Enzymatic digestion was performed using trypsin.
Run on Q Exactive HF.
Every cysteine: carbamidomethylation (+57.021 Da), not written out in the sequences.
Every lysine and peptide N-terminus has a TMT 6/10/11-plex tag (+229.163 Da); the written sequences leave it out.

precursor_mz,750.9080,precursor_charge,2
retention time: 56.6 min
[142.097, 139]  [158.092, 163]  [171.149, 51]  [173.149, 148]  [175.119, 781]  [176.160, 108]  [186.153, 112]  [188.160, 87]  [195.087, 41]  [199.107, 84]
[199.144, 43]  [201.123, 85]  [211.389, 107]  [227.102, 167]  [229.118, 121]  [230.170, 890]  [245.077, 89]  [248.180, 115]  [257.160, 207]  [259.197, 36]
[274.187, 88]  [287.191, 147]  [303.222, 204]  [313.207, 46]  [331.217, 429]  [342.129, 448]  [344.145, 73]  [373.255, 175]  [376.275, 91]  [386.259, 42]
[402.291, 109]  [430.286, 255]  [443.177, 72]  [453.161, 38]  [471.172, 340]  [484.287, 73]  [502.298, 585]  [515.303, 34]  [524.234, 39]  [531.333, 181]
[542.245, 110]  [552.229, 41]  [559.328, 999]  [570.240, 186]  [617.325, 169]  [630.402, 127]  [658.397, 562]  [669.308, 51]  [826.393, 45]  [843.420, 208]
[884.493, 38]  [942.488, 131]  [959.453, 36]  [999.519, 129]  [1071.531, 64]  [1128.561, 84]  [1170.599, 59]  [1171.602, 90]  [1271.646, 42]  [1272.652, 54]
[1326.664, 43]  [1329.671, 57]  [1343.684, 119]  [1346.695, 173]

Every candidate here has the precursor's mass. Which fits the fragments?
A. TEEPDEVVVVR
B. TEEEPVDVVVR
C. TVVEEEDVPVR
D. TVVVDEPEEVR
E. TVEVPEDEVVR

The answer is TVEVPEDEVVR, option E.

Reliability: very high, 99%
Peak assignments:
158.092,y1-17
171.149,VV-28 internal
175.119,y1
199.107,PE-28 internal
199.144,VV internal
201.123,VE-28 internal
227.102,PE internal
229.118,VE internal
230.170,intact tag
245.077,ED internal
257.160,y2-17
274.187,y2
303.222,a1
331.217,b1
342.129,PED internal
344.145,DEV internal
373.255,y3
402.291,a2
430.286,b2
471.172,PEDE internal
484.287,y4-18
502.298,y4
531.333,a3
559.328,b3
570.240,PEDEV internal
617.325,y5
630.402,a4
658.397,b4
669.308,PEDEVV internal
826.393,y7-17
843.420,y7
884.493,b6
942.488,y8
999.519,b7
1071.531,y9
1128.561,b8
1170.599,y10